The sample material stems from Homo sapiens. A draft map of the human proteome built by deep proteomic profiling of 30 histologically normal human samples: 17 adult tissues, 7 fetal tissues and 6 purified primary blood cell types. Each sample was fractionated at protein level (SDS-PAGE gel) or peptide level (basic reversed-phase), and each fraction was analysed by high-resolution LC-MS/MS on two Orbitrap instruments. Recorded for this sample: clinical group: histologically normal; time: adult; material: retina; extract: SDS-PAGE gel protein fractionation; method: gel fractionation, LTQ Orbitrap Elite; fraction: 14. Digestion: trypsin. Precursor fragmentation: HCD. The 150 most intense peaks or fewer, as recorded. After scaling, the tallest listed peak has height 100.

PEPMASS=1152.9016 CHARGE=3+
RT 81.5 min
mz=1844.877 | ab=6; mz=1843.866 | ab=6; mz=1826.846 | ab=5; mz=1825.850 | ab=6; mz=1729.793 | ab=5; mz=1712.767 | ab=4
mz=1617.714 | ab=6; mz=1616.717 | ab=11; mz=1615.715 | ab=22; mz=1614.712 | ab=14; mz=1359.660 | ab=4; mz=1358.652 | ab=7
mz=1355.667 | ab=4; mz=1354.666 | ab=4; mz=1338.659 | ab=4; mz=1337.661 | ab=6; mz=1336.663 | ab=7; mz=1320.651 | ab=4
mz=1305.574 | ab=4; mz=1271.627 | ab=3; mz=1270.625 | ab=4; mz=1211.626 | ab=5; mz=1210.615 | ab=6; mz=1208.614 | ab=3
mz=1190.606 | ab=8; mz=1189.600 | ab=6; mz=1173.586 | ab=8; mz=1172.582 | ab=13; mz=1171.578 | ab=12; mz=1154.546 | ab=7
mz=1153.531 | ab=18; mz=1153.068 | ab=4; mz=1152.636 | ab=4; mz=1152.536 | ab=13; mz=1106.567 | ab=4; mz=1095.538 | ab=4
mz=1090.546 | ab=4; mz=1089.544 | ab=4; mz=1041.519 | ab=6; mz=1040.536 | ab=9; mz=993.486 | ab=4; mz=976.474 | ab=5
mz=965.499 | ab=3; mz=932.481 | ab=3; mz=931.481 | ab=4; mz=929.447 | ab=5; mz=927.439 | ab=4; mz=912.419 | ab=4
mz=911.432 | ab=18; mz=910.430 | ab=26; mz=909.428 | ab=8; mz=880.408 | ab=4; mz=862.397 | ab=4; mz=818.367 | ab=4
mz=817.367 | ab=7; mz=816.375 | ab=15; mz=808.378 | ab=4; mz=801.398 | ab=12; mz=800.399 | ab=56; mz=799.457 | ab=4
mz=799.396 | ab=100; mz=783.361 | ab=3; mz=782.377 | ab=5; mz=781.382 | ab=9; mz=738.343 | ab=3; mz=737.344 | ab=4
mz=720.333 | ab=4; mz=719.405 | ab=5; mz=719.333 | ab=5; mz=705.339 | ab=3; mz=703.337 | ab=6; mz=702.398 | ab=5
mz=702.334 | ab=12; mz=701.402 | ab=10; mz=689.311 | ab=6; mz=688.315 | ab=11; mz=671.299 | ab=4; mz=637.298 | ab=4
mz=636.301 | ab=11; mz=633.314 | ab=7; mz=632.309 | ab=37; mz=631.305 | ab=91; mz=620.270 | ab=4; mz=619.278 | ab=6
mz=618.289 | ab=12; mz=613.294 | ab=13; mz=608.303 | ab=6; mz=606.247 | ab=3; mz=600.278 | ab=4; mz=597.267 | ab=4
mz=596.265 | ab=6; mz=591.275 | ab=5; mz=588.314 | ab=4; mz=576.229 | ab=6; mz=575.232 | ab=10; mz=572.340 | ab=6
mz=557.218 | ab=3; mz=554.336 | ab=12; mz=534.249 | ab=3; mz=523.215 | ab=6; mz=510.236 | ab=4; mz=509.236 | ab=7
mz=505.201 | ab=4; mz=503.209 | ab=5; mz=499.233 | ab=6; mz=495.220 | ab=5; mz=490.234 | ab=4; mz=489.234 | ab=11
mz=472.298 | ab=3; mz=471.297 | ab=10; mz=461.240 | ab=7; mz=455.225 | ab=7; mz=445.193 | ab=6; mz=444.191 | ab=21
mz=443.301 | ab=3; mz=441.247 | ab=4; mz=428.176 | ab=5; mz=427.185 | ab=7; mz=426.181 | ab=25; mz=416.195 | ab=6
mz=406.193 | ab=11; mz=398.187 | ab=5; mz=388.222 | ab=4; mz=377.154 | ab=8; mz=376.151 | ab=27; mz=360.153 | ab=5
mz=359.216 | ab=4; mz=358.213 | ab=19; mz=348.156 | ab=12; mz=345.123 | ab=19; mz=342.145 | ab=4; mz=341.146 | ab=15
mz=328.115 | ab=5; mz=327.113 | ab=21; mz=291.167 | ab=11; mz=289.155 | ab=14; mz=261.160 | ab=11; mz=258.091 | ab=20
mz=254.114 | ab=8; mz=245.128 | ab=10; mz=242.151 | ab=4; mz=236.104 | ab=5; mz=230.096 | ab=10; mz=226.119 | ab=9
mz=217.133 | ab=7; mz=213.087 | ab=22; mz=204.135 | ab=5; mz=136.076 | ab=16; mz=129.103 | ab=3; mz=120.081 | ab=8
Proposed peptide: LGSNTYPFLLTFPDYLPC[Carbamidomethyl]SVMLQPAPQDSGK [fairly confident]
Calculated mass: 3455.6782 Da
Share of listed intensity explained: 59%
Backbone bonds with an ion: 15 of 30
Protein: S-arrestin (SAG, P10523)
Residues: 115-145
Organism: Homo sapiens
Measured neutral mass: 3455.683 Da
Order not fixed by the main ion series: L1-Y6, P7-F8, T11-S19, G30-K31
Assignments:
120.081: immonium F
129.103: y1-H2O+
136.076: immonium Y
204.135: y2+
291.167: y3+
327.113: internal PC[Carbamidomethyl]S-H2O
328.115: internal PC[Carbamidomethyl]S-H2O 13C
341.146: internal PQD
345.123: internal PC[Carbamidomethyl]S
358.213: internal PFL
359.216: internal PFL 13C
360.153: internal FPD
376.151: internal PDY
377.154: internal PDY 13C
406.193: y4+
428.176: internal PQDS
444.191: internal PC[Carbamidomethyl]SV
445.193: internal PC[Carbamidomethyl]SV 13C
455.225: b5-H2O+
471.297: internal PFLL
472.298: internal PFLL 13C
489.234: internal PDYL
490.234: internal PDYL 13C
509.236: internal TYPF
510.236: internal TYPF 13C
523.215: internal FPDY
534.249: y5+
572.340: internal PFLLT
575.232: internal PC[Carbamidomethyl]SVM
596.265: internal PAPQDS
597.267: internal PAPQDS 13C
608.303: a6+
613.294: y6-H2O+
618.289: b6-H2O+
619.278: b6-NH3+
631.305: y6+
632.309: y6+ 13C
633.314: y6+ 13C2
636.301: b6+
688.315: internal PC[Carbamidomethyl]SVML
702.334: y7+
703.337: y7+ 13C
781.382: y8-H2O+
799.396: y8+
800.399: y8+ 13C
801.398: y8+ 13C2
862.397: b8-H2O+
880.408: b8+
909.428: y9-H2O+
910.430: y9-NH3+
911.432: y9-NH3+ 13C
927.439: y9+
976.474: b9-NH3+
993.486: b9+
1040.536: y10+
1089.544: b10-NH3+
1090.546: b10-NH3+ 13C
1106.567: b10+
1171.578: y11+
1172.582: y11+ 13C
1173.586: y11+ 13C2
1190.606: b11-NH3+
1270.625: y12+
1271.627: y12+ 13C